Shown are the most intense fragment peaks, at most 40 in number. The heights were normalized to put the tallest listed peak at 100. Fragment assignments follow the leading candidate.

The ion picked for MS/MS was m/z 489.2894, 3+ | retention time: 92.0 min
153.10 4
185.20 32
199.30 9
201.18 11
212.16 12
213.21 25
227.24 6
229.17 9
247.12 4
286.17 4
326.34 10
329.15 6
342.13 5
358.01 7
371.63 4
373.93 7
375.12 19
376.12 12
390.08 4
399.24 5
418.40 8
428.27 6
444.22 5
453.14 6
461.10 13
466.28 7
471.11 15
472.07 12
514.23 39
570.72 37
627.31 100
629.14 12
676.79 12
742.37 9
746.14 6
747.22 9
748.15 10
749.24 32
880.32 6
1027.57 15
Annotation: 329.15 [y3 +GPR], 466.28 [y4 +H], 742.37 [y6 +LY], 371.63 [y6++], 428.27 [y7++ +I], 286.17 [y7+++], 1027.57 [y9 +GD], 514.23 [y9++], 570.72 [y10++ +L], 627.31 [y11++ +L], 676.79 [y12++ +V], 213.21 [b2 +LV], 326.34 [b3 +L], 185.20 [a2]
ID: LVLLGDILYHGPR
Conf.: 99%
Not ruled out: none in contention
Modified residues: none; Theoretical neutral mass: 1464.8453 Da; Error: +0.7 ppm; Explained intensity: 56%; Bond coverage: 8 of 12; Order not shown by the fragments: G5-D6, L8-Y9, G11-R13

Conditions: Proteins were cut into peptides with trypsin. Fragmentation was carried out by HCD, with Orbitrap Fusion Lumos as the instrument. Fragment masses are of low resolution, good to about 0.5 m/z.